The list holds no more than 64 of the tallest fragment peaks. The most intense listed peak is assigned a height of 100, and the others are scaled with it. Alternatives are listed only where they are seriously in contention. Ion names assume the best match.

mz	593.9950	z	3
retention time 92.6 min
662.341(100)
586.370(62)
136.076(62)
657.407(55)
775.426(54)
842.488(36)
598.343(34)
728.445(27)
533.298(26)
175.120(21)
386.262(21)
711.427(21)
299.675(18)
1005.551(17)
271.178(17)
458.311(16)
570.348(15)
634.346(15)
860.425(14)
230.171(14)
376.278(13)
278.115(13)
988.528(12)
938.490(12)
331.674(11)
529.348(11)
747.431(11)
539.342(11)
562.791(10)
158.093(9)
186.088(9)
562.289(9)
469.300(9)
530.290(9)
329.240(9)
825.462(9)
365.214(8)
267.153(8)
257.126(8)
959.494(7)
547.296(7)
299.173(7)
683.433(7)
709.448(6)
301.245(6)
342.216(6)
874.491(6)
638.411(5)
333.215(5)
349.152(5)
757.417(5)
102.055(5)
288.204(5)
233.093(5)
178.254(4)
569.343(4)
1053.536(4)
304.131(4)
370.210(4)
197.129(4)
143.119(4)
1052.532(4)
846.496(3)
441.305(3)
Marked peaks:
175.120  y1
288.204  y2
458.311  y4
529.348  y5
586.370  y6
657.407  y7
728.445  y8
842.488  y9
1005.551  y10
329.240  b1
386.262  b2
533.298  b3
662.341  b4
775.426  b5
938.490  b6
1052.532  b7
158.093  y1-NH3
271.178  y2-NH3
569.343  y6-NH3
825.462  y9-NH3
988.528  y10-NH3
469.300  b3-CH4SO
598.343  b4-CH4SO
711.427  b5-CH4SO
757.417  b5-H2O
874.491  b6-CH4SO
301.245  a1
634.346  a4
747.431  a5
186.088  NA internal
257.126  NAA internal
278.115  YN internal
299.173  GAGI internal
349.152  YNA internal
102.055  imm E
136.076  imm Y
230.171  cleaved tag
1053.536  b7 isotope
Assignment: [+229.1629]-VGM[+15.9949]ELYNAAGAGIIR 99%
Calculated mass: 1778.9552 Da | Intensity explained: 79% | Bond coverage: 13 of 14 | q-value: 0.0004 | Source protein: Orotidine 5'-phosphate decarboxylase (pyrF, B8FT07) | Protein positions: 42-56

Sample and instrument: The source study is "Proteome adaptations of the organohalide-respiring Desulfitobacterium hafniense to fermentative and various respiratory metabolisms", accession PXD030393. The sample was prepared from Desulfitobacterium hafniense DCB-2. The sample: strain: DCB-2; material: cells; extract: OFF-Gel peptide fraction; fraction: 06. Digested with trypsin. Instrument: Orbitrap Fusion Lumos, HCD.